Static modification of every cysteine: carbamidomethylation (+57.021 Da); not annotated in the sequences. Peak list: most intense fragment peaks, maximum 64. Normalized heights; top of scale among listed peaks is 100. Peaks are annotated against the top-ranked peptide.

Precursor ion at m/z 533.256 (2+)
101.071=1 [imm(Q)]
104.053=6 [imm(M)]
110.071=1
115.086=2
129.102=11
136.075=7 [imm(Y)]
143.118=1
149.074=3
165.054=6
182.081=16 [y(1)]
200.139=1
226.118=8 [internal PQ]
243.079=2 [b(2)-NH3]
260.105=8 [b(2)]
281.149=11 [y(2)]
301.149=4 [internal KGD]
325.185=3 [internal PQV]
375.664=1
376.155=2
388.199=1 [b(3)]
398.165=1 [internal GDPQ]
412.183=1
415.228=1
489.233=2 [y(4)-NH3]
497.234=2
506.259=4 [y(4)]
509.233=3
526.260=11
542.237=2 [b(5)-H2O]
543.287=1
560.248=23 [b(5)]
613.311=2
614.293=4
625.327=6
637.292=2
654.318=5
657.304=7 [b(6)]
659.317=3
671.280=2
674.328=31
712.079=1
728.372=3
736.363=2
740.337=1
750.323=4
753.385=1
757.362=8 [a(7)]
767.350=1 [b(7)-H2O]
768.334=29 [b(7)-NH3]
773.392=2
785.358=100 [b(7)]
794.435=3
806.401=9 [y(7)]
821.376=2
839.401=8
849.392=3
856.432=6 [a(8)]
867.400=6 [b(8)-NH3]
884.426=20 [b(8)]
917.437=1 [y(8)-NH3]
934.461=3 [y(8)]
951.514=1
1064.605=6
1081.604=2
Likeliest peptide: MQKGDPQVY, probability 0.99
Chemical formula: C46H72N12O15S | Calculated monoisotopic mass: 1064.4961 Da | Matched intensity: 67% | Bond coverage: 7 of 8 | Measured neutral mass: 1064.497 Da

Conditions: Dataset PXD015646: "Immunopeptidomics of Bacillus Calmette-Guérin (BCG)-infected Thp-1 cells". The study looks for mycobacterial peptides presented by HLA molecules on THP-1 macrophages infected with BCG, to find new tuberculosis vaccine antigens. HLA class I (W6/32) peptides were eluted from infected cells under several conditions (live or heat-killed BCG, with or without IFN-gamma plus anti-IL10, harvested at 1 or 7 days). Each sample was split into two HPLC fraction pools. Recorded for this sample: organism: Homo sapiens infected with Mycobacterium bovis BCG; strain: THP-1; material: macrophage-like cells (PMA-differentiated); treatment: infection with BCG-GFP; extract: HLA class I-bound peptides (W6/32 immunoprecipitation); fraction: pooled odd HPLC fractions. Note that the peptides were measured with no protease digestion. For these measurements the instrument was Orbitrap Fusion Lumos.